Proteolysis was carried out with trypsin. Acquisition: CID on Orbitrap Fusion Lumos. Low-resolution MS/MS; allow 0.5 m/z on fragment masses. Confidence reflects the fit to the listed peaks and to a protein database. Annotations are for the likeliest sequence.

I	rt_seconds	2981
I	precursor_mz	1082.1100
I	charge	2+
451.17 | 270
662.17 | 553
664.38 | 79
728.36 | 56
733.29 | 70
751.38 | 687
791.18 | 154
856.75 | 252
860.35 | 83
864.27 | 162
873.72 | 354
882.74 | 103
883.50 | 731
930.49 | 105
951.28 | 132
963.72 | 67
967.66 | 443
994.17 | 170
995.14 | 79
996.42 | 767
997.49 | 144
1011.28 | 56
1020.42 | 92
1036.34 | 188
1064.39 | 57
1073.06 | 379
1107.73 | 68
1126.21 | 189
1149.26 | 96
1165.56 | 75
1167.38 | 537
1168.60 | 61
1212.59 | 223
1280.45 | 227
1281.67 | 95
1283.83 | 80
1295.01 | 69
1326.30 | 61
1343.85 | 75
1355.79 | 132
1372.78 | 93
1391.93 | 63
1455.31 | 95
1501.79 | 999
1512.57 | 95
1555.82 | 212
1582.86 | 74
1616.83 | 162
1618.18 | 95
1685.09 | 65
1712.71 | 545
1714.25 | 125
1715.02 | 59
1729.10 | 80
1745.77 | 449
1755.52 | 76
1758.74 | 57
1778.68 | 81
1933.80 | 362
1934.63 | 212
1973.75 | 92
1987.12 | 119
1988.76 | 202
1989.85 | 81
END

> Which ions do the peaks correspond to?
451.17 y1; 662.17 b3; 751.38 y7++; 791.18 b4; 856.75 b9++; 873.72 y9++; 883.50 y2; 951.28 b5; 996.42 y3; 997.49 y3 M+1; 1020.42 b6-H2O; 1073.06 prec-H2O++; 1107.73 y4-H2O; 1149.26 b7-H2O; 1167.38 b7; 1212.59 y5; 1280.45 b8; 1355.79 y6-NH3; 1372.78 y6; 1501.79 y7; 1616.83 y8; 1712.71 b9; 1745.77 y9

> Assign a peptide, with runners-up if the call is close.
[TMTpro]-LEDEC[Carbamidomethyl]SELK[TMTpro]K[TMTpro], confident, 99%

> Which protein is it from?
Myosin-2 (MYH2, Q9UKX2), residues 949 to 958; it is shared, with other genes numbering 5.